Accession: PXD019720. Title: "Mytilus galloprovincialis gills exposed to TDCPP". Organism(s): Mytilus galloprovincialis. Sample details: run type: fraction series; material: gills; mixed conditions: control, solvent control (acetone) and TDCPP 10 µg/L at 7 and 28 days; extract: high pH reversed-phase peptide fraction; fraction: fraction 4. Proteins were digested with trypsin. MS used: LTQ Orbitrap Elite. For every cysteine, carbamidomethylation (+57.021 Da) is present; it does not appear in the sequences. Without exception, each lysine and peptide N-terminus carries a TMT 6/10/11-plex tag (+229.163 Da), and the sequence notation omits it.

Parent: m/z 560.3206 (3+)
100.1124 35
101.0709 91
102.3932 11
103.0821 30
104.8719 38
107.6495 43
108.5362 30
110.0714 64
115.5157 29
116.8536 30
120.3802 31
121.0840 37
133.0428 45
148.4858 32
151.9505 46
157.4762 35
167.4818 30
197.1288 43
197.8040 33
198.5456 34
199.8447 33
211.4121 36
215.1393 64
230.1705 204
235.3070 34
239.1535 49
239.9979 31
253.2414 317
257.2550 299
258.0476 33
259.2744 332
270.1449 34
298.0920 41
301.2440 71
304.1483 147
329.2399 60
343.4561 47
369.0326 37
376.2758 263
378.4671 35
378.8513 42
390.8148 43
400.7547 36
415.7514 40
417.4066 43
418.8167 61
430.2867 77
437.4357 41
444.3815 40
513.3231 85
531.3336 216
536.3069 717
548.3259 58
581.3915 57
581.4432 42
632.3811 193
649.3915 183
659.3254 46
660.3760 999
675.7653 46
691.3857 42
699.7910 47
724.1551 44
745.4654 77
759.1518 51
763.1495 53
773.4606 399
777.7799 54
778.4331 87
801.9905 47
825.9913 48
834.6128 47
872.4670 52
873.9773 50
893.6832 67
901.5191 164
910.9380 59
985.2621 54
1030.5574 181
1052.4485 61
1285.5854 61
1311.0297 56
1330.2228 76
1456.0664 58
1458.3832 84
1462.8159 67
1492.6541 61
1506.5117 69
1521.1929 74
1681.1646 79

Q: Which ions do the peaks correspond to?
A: Q immonium (101.0709) | C(cam) immonium (133.0428) | intact tag (230.1705) | a1 (301.2440) | b1 (329.2399) | y1 (376.2758) | b2 (430.2867) | b3-H2O (513.3231) | b3 (531.3336) | y2 (536.3069) | a4 (632.3811) | y3 (649.3915) | b4 (660.3760) | a5 (745.4654) | b5 (773.4606) | y4 (778.4331) | b6 (901.5191) | b7 (1030.5574)

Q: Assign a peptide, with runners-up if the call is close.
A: VTTELQEICK
Confidence: 0.99